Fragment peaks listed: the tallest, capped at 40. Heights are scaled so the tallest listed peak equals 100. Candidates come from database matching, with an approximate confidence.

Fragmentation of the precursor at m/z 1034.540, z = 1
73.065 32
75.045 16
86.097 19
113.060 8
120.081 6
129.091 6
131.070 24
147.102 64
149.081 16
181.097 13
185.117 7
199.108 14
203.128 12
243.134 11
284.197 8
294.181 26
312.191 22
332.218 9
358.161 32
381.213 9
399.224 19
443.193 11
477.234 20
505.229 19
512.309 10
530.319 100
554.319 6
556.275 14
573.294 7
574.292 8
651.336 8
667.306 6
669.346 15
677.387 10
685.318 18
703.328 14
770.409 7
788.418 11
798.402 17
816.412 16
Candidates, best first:
1) LEDFPTISL	0.70
2) IDEFPTLIS	0.25
Measured neutral mass: 1033.533 Da
Assignments under the best match:
- imm. L/I, 86.097
- imm. F, 120.081
- internal PT-H2O, 181.097
- internal PT, 199.108
- b2, 243.134
- internal PTI-H2O, 294.181
- internal PTI, 312.191
- y3, 332.218
- b3, 358.161
- internal PTIS, 399.224
- a4, 477.234
- b4, 505.229
- y5-H2O, 512.309
- y5, 530.319
- y6, 677.387
- b6-H2O, 685.318
- b6, 703.328
- a7, 788.418
- b7-H2O, 798.402
- b7, 816.412

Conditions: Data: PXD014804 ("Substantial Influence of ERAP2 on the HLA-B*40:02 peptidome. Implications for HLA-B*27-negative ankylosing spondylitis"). The sample under study is from Homo sapiens. Conditions of this sample: strain: HMy2.C1R transfected with HLA-B*40:02; material: B lymphoblastoid cells; extract: HLA class I-bound peptides (W6/32 immunoaffinity, acid elution). The peptides were analyzed without enzymatic digestion. Instrument and fragmentation method: Q Exactive, HCD.